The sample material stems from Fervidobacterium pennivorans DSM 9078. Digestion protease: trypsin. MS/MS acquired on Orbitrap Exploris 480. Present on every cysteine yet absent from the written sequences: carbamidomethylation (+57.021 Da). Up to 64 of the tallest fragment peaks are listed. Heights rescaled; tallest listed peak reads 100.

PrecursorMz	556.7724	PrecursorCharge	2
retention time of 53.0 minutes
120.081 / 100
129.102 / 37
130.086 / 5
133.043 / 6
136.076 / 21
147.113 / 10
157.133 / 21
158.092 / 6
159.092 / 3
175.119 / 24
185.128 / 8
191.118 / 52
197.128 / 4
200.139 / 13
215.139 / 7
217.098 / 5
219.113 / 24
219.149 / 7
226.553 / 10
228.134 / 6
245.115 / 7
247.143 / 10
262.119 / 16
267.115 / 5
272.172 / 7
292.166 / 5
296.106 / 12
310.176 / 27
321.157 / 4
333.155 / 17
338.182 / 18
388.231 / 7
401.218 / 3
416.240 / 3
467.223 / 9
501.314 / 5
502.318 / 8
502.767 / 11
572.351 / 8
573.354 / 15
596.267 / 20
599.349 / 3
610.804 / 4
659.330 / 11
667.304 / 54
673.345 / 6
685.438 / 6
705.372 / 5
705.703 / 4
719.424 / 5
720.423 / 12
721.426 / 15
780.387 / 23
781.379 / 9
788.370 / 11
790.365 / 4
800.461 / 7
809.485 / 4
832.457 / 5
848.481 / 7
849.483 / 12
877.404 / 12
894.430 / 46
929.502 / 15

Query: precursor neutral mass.
Computed: 1111.530 Da. Method: (m/z − 1.00728) × 2.

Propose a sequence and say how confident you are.
AFNLAEEYR, probability 99%

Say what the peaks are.
120.08 is immonium F, 136.08 is immonium Y, 157.13 is internal LA-28, 158.09 is y1-17, 175.12 is y1, 185.13 is internal LA, 191.12 is a2, 200.14 is internal NL-28, 219.11 is b2, 228.13 is internal NL, 262.12 is internal FN, 321.16 is y2-17, 333.16 is b3, 338.18 is y2, 467.22 is y3, 596.27 is y4, 667.30 is y5, 780.39 is y6, 877.40 is y7-17, 894.43 is y7

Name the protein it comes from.
2-oxoacid:ferredoxin oxidoreductase, alpha subunit (Ferpe_1631, H9UDU7), residues 157 to 165.

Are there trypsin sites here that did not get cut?
Missed sites: 0.